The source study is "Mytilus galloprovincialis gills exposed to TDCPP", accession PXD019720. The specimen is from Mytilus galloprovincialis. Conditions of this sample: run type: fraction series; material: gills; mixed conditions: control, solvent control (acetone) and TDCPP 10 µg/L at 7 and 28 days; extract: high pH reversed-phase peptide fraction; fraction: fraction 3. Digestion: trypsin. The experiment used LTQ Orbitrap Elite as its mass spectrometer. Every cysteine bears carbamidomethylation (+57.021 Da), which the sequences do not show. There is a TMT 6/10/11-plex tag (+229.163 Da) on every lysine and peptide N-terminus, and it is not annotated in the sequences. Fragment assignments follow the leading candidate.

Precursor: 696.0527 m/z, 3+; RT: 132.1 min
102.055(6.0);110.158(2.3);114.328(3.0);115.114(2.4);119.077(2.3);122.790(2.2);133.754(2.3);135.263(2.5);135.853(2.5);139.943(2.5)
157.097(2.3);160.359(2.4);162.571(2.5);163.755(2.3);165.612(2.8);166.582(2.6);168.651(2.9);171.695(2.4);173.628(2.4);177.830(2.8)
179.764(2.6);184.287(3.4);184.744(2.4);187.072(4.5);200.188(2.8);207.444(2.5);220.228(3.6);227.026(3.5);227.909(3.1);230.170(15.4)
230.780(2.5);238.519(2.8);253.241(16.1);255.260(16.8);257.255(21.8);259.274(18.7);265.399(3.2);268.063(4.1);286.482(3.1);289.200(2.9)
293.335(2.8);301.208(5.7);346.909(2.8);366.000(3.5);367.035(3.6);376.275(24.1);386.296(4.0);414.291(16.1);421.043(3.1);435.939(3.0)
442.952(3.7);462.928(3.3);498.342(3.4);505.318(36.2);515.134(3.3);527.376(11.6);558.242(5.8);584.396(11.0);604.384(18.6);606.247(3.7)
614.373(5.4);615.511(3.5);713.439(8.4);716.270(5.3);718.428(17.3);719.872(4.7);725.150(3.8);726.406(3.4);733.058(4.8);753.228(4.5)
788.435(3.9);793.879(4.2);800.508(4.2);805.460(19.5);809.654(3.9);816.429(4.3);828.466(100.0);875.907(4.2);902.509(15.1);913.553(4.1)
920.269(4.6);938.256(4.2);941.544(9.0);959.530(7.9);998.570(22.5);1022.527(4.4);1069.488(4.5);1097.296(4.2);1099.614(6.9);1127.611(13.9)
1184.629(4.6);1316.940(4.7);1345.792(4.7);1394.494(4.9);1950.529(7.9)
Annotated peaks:
y1: 376.275
y2: 505.318
y3: 604.384
y4: 718.428
y5: 805.460
y6: 902.509
y7: 959.530
b1: 301.208
b2: 414.291
b3: 527.376
b4: 584.396
b5: 713.439
b6: 828.466
b7: 941.544
b8: 998.570
b9: 1127.611
b10: 1184.629
y5-NH3: 788.435
a2: 386.296
a7: 913.553
a9: 1099.614
GE internal: 187.072
immonium E: 102.055
tag ion: 230.170
Possible identities:
  ALIGEDIGEGPSNVEK, almost certain
Molecular formula: C85[13C]8H154N20[15N]2O31
Calculated mass: 2085.1359 Da
Intensity explained: 56%
Cleavages seen: 15 of 15
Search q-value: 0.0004